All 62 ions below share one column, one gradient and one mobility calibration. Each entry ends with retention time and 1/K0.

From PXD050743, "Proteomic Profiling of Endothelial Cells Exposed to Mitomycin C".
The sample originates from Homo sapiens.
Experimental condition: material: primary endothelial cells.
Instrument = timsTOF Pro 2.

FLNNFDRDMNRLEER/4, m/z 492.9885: 30.3 min, 1/K0 0.783
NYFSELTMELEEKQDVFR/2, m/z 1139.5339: 57.1 min, 1/K0 1.339
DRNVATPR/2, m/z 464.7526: 6.2 min, 1/K0 0.844
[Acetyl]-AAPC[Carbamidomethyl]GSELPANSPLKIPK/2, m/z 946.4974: 38.4 min, 1/K0 1.176
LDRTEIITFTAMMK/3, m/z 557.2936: 48.9 min, 1/K0 0.803
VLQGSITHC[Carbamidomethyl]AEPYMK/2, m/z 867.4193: 21.5 min, 1/K0 1.159
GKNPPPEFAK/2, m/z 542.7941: 8.7 min, 1/K0 0.876
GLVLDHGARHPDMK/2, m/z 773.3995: 11.3 min, 1/K0 1.062
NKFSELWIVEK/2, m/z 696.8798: 38.7 min, 1/K0 0.993
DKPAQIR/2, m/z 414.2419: 6.1 min, 1/K0 0.783
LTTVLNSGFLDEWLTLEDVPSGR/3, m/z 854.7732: 62.7 min, 1/K0 1.065
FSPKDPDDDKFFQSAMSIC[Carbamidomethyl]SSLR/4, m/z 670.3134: 48.6 min, 1/K0 0.929
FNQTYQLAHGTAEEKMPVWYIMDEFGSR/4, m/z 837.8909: 57.1 min, 1/K0 1.034
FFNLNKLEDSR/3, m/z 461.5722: 33.2 min, 1/K0 0.779
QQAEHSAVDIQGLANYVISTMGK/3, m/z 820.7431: 60.3 min, 1/K0 1.086
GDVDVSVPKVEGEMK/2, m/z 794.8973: 25.7 min, 1/K0 1.110
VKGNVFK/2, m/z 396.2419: 7.8 min, 1/K0 0.763
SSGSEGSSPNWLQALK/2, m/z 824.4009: 41.6 min, 1/K0 1.067
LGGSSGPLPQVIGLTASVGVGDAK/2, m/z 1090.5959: 55.5 min, 1/K0 1.244
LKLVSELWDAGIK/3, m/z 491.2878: 48.4 min, 1/K0 0.799
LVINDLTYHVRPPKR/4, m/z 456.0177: 26.5 min, 1/K0 0.755
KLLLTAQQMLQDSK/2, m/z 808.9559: 34.0 min, 1/K0 1.080
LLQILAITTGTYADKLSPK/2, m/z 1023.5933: 55.0 min, 1/K0 1.336
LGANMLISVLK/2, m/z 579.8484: 53.0 min, 1/K0 0.894
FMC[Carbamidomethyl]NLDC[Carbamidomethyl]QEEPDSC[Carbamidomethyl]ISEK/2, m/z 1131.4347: 26.4 min, 1/K0 1.219
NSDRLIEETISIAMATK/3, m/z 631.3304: 53.5 min, 1/K0 0.901
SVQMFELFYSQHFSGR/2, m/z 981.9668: 52.8 min, 1/K0 1.243
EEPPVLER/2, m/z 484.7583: 15.5 min, 1/K0 0.844
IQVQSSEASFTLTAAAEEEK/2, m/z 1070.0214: 36.2 min, 1/K0 1.227
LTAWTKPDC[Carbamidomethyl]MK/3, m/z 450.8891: 18.2 min, 1/K0 0.766
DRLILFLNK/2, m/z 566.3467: 40.4 min, 1/K0 0.891
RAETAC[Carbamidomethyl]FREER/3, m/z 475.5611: 7.3 min, 1/K0 0.814
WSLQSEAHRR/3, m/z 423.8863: 11.1 min, 1/K0 0.730
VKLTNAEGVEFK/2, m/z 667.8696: 20.6 min, 1/K0 0.995
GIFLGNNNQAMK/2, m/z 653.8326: 25.5 min, 1/K0 0.983
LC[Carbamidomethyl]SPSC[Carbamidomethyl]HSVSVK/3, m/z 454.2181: 10.6 min, 1/K0 0.784
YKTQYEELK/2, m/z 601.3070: 10.7 min, 1/K0 0.951
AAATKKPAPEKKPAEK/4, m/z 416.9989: 2.6 min, 1/K0 0.775
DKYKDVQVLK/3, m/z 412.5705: 12.1 min, 1/K0 0.733
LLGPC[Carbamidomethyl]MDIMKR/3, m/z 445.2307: 33.0 min, 1/K0 0.763
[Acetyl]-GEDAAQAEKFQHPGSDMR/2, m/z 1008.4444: 17.1 min, 1/K0 1.212
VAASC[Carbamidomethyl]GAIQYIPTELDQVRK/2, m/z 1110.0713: 40.5 min, 1/K0 1.291
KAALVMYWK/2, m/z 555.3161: 29.1 min, 1/K0 0.909
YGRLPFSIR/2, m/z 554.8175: 31.8 min, 1/K0 0.896
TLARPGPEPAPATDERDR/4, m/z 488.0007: 10.7 min, 1/K0 0.842
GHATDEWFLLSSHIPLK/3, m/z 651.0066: 51.3 min, 1/K0 0.946
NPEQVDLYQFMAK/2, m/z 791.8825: 44.8 min, 1/K0 1.069
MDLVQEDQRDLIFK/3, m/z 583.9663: 38.9 min, 1/K0 0.852
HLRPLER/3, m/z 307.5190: 7.5 min, 1/K0 0.687
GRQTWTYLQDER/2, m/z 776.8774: 20.0 min, 1/K0 1.034
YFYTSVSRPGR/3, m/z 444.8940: 16.9 min, 1/K0 0.812
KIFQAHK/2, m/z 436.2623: 6.1 min, 1/K0 0.809
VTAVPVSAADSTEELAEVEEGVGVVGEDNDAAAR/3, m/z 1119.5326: 53.3 min, 1/K0 1.255
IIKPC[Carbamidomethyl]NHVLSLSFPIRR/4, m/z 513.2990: 35.9 min, 1/K0 0.852
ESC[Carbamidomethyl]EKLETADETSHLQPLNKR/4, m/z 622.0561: 16.5 min, 1/K0 0.886
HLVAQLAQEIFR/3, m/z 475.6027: 50.5 min, 1/K0 0.797
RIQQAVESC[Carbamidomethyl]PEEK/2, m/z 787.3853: 8.5 min, 1/K0 1.032
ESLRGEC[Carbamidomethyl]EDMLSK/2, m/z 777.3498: 16.1 min, 1/K0 1.036
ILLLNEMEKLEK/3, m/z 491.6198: 47.5 min, 1/K0 0.837
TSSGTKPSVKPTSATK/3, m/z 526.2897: 6.1 min, 1/K0 0.891
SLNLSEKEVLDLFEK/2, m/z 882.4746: 54.2 min, 1/K0 1.158
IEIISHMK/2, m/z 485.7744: 18.2 min, 1/K0 0.855